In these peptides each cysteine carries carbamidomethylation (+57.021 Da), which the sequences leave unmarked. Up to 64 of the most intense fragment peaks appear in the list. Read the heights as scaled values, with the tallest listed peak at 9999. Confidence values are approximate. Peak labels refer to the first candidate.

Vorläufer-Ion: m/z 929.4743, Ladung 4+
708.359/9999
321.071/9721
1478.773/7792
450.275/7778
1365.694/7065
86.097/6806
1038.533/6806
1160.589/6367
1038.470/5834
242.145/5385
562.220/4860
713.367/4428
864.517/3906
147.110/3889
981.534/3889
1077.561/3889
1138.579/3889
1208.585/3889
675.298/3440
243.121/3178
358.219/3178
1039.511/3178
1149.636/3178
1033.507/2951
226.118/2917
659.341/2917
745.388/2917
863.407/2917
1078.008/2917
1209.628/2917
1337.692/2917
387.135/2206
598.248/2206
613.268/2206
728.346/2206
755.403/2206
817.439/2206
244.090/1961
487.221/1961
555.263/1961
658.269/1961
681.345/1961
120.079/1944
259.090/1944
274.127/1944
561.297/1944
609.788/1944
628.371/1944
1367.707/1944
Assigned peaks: y1 +K 147.11, y4 +FGV 450.28, y6 +EE 708.36, y11 1208.59, b2 +CC 321.07, b4 +LQ 562.22, b5 +L 675.30, b12^2 713.37, b24^2 1367.71, y5-H2O 561.30, b5-NH3 658.27, L/I immonium 86.10, F immonium 120.08
Best match: CCLQLITDRPPAIQEELDLIQAVGCLEEFGVK
Estimated probability: 0.90
Modified residues: only the fixed ones
Formula: C161H264N42O52S3
Theoretical neutral mass: 3713.8467 Da
Error: +5.8 ppm
Intensity explained: 34%
Bond coverage: 9 of 31
Measured neutral mass: 3713.868 Da
Order not fixed by the main ion series: L3-Q4, I6-A12, I13-Q21, A22-G24, C25-L26, F29-V31

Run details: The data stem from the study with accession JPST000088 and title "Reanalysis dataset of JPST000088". The material is from Homo sapiens. Protease used: trypsin. Instrument used: TripleTOF 5600.